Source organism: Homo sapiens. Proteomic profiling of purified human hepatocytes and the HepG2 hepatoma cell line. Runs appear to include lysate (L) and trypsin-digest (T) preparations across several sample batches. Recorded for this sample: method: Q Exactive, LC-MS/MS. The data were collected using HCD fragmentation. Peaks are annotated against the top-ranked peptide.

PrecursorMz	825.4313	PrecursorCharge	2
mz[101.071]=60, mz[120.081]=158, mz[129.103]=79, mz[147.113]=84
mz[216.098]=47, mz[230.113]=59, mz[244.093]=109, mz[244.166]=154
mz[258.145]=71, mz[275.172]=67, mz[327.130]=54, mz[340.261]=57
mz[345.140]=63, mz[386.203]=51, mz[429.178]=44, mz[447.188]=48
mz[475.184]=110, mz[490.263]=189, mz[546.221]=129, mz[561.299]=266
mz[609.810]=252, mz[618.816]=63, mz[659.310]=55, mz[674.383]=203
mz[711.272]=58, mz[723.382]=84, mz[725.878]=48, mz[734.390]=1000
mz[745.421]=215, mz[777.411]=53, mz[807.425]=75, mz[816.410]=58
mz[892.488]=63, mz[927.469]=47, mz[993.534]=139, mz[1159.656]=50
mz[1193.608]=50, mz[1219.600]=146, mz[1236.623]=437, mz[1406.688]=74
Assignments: y1+ 147.11 | y2+ 275.17 | y4+ 490.26 | y5+ 561.30 | y6+ 674.38 | y7+ 745.42 | y8+ 892.49 | y9+ 993.53 | y11+ 1236.62 | y11++ 618.82 | y1-H2O+ 129.10 | y2-NH3+ 258.15 | y3-NH3+ 386.20 | y11-NH3+ 1219.60 | y11-H2O++ 609.81 | internal SQ 216.10 | internal QD 244.09 | internal QDT-H2O 327.13 | internal QDT 345.14 | Imm-Q 101.07 | Imm-F 120.08
First choice: REKQDTFALASQQK
Certainty: confident
Modifications: none
Molecular formula: C70H116N22O24
Monoisotopic mass: 1648.8533 Da
Matched intensity: 56%
Bonds covered: 9 of 13
Order taken from the database: R1-K3, Q4-D5, S11-Q12